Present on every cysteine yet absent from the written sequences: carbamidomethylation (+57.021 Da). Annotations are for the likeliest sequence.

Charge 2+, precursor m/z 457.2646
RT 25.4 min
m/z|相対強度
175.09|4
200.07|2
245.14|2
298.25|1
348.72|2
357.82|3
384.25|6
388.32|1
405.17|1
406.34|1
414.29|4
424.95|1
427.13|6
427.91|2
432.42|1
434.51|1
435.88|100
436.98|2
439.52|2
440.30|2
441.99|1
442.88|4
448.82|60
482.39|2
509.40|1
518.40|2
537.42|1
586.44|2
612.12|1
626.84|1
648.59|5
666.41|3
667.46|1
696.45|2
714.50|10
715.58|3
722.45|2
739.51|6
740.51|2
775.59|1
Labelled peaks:
175.09  y(1)
200.07  b(1)
357.82  y(6)++
696.45  y(6)-H2O
714.50  y(6)
715.58  y(6) M+1
739.51  b(6)
740.51  b(6) M+1
Possible peptides:
- [Carbamyl]-RPVITER 85%
- something else 15%
PTMs: carbamylation on the N-terminus
Elemental formula: C38H68N14O12
Theoretical neutral mass: 912.5141 Da
Mass error: +0.6 ppm
Backbone bonds with an ion: 2 of 6
Source protein: Large ribosomal subunit protein uL23 (rplW, P42924)
Protein's organism: Bacillus subtilis
Neutral mass: 912.515 Da
Order not fixed by the main ion series: P2-E6

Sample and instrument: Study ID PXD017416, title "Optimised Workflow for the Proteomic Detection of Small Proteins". The specimen is from Bacillus subtilis subsp. subtilis str. 168. Conditions of this sample: strain: 168 trp+; material: cells; extract: Lys-C digest; method: LTQ Orbitrap Elite, CID. Fragment ions were generated by CID. MS2 resolution: low (0.5 m/z tolerance).